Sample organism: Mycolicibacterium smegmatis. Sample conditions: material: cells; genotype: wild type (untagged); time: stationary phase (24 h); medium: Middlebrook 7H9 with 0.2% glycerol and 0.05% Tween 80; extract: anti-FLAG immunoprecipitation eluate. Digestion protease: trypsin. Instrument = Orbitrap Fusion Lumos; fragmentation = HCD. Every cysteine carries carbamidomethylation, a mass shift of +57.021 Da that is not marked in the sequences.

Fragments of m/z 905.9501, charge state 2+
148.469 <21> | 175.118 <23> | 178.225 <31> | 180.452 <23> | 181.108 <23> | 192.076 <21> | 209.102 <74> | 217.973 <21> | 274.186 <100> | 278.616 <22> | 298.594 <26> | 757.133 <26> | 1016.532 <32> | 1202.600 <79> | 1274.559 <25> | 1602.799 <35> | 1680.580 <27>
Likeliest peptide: AHADTLGEDVATAVADVR, 90%
Intensity explained: 60%
Cleavages seen: 5 of 17
Protein: Short-chain dehydrogenase/reductase SDR (MSMEI_4090, I7FPA9)
Location: 49-66
Organism: Mycolicibacterium smegmatis
Observed mass: 1809.886 Da
Marked peaks:
ion	m/z
y1	175.118
y2	274.186
y10	1016.532
y12	1202.600
y16	1602.799
b2	209.102
a2	181.108